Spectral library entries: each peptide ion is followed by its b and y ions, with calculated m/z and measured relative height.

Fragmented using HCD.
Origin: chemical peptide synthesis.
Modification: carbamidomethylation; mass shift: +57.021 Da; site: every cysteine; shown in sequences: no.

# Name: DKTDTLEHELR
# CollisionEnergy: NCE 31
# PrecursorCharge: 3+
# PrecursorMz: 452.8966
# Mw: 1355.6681
173.092 : 1 [b3^2] / 175.119 : 29 [y1] / 244.129 : 21 [b2] / 277.656 : 49 [y4^2] /
288.203 : 40 [y2] / 342.177 : 9 [y5^2] / 345.177 : 6 [b3] / 398.719 : 13 [y6^2] /
417.246 : 42 [y3] / 449.243 : 49 [y7^2] / 460.204 : 7 [b4] / 470.722 : 3 [b8^2] /
506.757 : 40 [y8^2] / 554.305 : 72 [y4] / 557.280 : 100 [y9^2] / 561.251 : 10 [b5] /
621.328 : 3 [y10^2] / 674.336 : 4 [b6] / 683.347 : 49 [y5] / 796.431 : 13 [y6] /
803.378 : 3 [b7] / 897.479 : 10 [y7] / 1012.506 : 3 [y8]

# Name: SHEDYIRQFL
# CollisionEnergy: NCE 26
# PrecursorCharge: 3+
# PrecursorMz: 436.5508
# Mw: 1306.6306
132.102 : 42 [y1] / 225.098 : 31 [b2] / 279.170 : 5 [y2] / 354.141 : 8 [b3] /
451.212 : 19 [b7^2] / 469.168 : 21 [b4] / 515.241 : 100 [b8^2] / 563.330 : 28 [y4] /
588.775 : 28 [b9^2] / 632.231 : 23 [b5] / 676.414 : 6 [y5] / 901.416 : 4 [b7] /
1029.475 : 7 [b8]

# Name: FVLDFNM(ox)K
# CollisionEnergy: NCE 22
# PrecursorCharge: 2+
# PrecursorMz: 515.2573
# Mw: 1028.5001
247.144 : 53 [b2] / 360.228 : 5 [b3] / 392.189 : 10 [y6^2] / 408.191 : 2 [y3] /
441.723 : 2 [y7^2] / 475.255 : 3 [b4] / 555.260 : 8 [y4] / 670.286 : 21 [y5] /
783.371 : 100 [y6] / 882.439 : 5 [y7]